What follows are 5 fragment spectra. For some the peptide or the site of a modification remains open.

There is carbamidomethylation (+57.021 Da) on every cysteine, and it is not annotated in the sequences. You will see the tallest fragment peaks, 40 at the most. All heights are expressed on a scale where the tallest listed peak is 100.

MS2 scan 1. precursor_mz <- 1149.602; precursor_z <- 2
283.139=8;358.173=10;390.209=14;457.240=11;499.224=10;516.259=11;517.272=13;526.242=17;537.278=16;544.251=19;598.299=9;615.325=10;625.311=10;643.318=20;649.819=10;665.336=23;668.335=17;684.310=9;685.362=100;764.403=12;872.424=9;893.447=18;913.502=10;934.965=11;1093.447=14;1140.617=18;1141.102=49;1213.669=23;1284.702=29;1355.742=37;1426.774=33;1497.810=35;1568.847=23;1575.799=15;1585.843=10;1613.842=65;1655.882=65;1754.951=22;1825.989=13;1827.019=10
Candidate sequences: {"[+42.0106]-TLFAPASAAAAAAAAAAAAAKGALEGA": "very likely, 90%"}
Peak labels: 1213.669 y15, 1284.702 y16, 1355.742 y17, 1426.774 y18, 1497.810 y19, 1568.847 y20, 1655.882 y21, 1140.617 parent-H2O^2, 1141.102 parent-NH3^2

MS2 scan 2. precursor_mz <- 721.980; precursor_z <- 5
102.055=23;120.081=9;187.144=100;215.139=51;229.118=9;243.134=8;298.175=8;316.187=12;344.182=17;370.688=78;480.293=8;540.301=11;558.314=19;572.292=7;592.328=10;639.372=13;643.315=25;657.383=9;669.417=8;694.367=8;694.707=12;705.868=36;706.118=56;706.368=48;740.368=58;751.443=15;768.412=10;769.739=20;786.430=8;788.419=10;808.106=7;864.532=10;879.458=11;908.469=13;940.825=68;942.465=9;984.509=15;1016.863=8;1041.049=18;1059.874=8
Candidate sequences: {"TITLEVEPSDTIEN[+0.9840]VKAKIQDKEGIPPDQQRL": "long shot, 25%", "TITLEVEPSDTIENVKAKIQ[+0.9840]DKEGIPPDQQRL": "long shot, 15%", "TITLEVEPSDTIENVKAKIQDKEGIPPDQ[+0.9840]QRL": "long shot, 15%", "TITLEVEPSDTIENVKAKIQDKEGIPPDQQ[+0.9840]RL": "long shot, 15%", "something else": "long shot, 30%"}
Peak labels for the leading candidate: 769.739 y20^3, 879.458 y23^3, 908.469 y24^3, 940.825 y25^3, 1016.863 y27^3, 1059.874 y28^3, 215.139 b2, 316.187 b3, 558.314 b5, 657.383 b6, 786.430 b7, 298.175 b3-H2O, 540.301 b5-H2O, 639.372 b6-H2O, 768.412 b7-H2O, 187.144 a2, 229.118 int EV, 243.134 int LE, 344.182 int TLE, 102.055 imm E

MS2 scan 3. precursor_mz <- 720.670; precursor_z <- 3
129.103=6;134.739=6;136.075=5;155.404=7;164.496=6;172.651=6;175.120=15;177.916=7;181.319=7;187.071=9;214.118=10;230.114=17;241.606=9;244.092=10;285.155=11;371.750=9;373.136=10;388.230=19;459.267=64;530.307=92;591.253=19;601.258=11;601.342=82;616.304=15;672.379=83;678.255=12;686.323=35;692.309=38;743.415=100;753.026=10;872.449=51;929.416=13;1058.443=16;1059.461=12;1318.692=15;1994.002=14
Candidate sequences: {"SQREGQGEGETQ[+0.9840]EAAAAAAAAR": "very likely, 95%"}
Peak labels: 175.120 y1, 388.230 y4, 459.267 y5, 530.307 y6, 601.342 y7, 672.379 y8, 743.415 y9, 872.449 y10, 616.304 y13^2, 686.323 b6, 929.416 b9, 1058.443 b10, 187.071 int EG, 214.118 int AAA, 244.092 int GEG, 285.155 int AAAA, 373.136 int GEGE

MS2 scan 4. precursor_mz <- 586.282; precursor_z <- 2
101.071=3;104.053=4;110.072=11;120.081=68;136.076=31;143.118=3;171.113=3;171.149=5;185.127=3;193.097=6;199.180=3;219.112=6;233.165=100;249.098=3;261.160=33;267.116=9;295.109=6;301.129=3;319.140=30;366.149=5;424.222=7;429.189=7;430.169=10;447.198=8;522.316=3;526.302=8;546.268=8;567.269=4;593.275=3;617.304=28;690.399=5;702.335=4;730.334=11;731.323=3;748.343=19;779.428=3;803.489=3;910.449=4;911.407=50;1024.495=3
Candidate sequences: {"FIYMAVQHY": "near certain, 99%"}
Peak labels: 319.140 y2, 447.198 y3, 546.268 y4, 617.304 y5, 748.343 y6, 911.407 y7, 1024.495 y8, 261.160 b2, 424.222 b3, 301.129 y2-H2O, 429.189 y3-H2O, 430.169 y3-NH3, 731.323 y6-NH3, 233.165 a2, 143.118 int AV-CO, 171.113 int AV, 267.116 int YM-CO, 295.109 int YM, 366.149 int YMA, 101.071 imm Q, 104.053 imm M, 110.072 imm H, 120.081 imm F, 136.076 imm Y

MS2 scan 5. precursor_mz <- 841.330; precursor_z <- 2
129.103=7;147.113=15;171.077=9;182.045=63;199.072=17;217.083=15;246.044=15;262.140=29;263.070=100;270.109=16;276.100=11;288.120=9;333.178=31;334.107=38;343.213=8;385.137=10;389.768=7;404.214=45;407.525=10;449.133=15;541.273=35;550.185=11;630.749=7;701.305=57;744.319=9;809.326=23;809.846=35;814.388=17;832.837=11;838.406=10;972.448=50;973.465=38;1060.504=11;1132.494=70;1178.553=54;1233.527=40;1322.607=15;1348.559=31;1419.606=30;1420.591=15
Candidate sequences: {"DM[+15.9949]ADTCGTICHAADK": "very likely, 90%"}
Peak labels: 147.113 y1, 262.140 y2, 333.178 y3, 404.214 y4, 541.273 y5, 701.305 y6, 814.388 y7, 972.448 y9, 1132.494 y10, 1233.527 y11, 1348.559 y12, 1419.606 y13, 263.070 b2, 334.107 b3, 449.133 b4, 550.185 b5, 129.103 y1-H2O, 199.072 b2-CH4SO, 270.109 b3-CH4SO, 385.137 b4-CH4SO, 217.083 int DT, 288.120 int ADT

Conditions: The sample under study is from Homo sapiens. Fragmented using HCD.